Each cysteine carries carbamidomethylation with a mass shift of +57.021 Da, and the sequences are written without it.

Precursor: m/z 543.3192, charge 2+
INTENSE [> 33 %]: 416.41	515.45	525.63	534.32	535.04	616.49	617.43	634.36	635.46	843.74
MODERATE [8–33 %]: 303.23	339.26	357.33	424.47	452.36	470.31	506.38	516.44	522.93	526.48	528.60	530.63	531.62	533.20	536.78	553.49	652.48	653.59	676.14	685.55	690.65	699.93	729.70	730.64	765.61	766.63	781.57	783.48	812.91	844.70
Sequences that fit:
  ELNLTVLQR, probability 99%
Calculated mass: 1084.6241 Da; Backbone bonds with an ion: 6 of 8; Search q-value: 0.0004; Residues whose order the peaks leave open: E1-L2, Q8-R9
Explained peaks: {"303.23": "y2", "339.26": "b3-18", "357.33": "b3", "416.41": "y3", "452.36": "b4-18", "470.31": "b4", "515.45": "y4", "516.44": "y4 M+1", "534.32": "precursor-18^2", "553.49": "b5-18", "616.49": "y5", "617.43": "y5 M+1", "652.48": "b6-18", "729.70": "y6", "730.64": "y6 M+1", "765.61": "b7-18", "766.63": "b7-18 M+1", "783.48": "b7", "843.74": "y7", "844.70": "y7 M+1"}

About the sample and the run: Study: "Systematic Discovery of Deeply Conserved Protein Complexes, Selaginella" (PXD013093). The specimen is from Selaginella moellendorffii. Sample conditions: run type: fraction series; material: green tissue; extract: native protein extract, size exclusion chromatography; fraction: SEC fraction 30. The digestion used trypsin. Instrument = Orbitrap Fusion Lumos. Fragment tolerance: 0.5 m/z.